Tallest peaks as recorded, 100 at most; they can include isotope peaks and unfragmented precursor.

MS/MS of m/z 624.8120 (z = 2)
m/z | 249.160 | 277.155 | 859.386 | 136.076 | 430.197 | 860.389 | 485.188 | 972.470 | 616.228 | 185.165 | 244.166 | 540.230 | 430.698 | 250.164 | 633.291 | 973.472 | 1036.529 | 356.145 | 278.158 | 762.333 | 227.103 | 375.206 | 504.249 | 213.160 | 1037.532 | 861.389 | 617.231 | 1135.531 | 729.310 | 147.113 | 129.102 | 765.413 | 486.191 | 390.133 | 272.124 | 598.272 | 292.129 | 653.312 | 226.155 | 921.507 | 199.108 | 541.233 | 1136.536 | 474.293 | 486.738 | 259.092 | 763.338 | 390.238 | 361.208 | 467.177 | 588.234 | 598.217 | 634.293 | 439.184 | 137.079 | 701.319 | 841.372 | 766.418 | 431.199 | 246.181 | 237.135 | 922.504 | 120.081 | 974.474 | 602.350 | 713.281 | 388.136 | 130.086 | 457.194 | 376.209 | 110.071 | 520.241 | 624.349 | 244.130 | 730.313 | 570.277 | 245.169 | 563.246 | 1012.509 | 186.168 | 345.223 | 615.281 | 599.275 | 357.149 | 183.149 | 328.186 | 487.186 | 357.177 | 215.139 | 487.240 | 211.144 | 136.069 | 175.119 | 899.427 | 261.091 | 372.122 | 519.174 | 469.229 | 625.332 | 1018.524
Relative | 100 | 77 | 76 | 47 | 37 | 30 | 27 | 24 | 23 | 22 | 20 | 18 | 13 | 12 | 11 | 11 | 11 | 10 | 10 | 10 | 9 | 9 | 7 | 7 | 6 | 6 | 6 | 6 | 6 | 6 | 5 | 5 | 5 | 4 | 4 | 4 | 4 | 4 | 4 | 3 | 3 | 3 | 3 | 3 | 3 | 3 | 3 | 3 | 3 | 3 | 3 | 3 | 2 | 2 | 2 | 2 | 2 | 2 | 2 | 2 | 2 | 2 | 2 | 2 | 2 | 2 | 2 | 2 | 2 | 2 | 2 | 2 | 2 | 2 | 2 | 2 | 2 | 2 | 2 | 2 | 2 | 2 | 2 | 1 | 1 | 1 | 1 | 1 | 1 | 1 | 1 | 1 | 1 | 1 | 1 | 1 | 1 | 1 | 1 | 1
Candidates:
1. IYLPEEEMPK, 99%
Mods: none; Elemental formula: C57H89N11O18S; Mass error: -1.1 ppm; Bond coverage: 9 of 9; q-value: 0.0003; Order taken from the database: none
Fragment annotation: 129.102 = y1-H2O, 130.086 = y1-NH3, 136.076 = imm. Y, 137.079 = imm. Y 13C, 147.113 = y1, 183.149 = int LP-CO, 199.108 = int PE-CO, 211.144 = int LP, 226.155 = y2-H2O, 227.103 = int PE, 244.166 = y2, 245.169 = y2 13C, 249.160 = a2, 250.164 = a2 13C, 259.092 = int EE, 261.091 = int EM, 277.155 = b2, 278.158 = b2 13C, 356.145 = int PEE, 357.149 = int PEE 13C, 372.122 = int EEM-H2O, 375.206 = y3, 376.209 = y3 13C, 388.136 = int EEE, 390.133 = int EEM, 390.238 = b3, 430.197 = y7++, 430.698 = y7++ 13C, 431.199 = y7++ 13C2, 469.229 = int LPEE, 485.188 = int PEEE, 486.191 = int PEEE 13C, 486.738 = y8++, 487.186 = int EEMP, 487.240 = y8++ 13C, 504.249 = y4, 519.174 = int EEEM, 615.281 = y5-H2O, 616.228 = int PEEEM, 617.231 = int PEEEM 13C, 633.291 = y5, 634.293 = y5 13C, 713.281 = int PEEEMP, 762.333 = y6, 763.338 = y6 13C, 841.372 = y7-H2O, 859.386 = y7, 860.389 = y7 13C, 861.389 = y7 13C2, 972.470 = y8, 973.472 = y8 13C, 974.474 = y8 13C2, 1135.531 = y9, 1136.536 = y9 13C

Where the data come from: Taxonomy: Dehalobacter restrictus. Peptides were generated by digestion with trypsin. MS/MS on Orbitrap Exploris 480, fragmentation by HCD.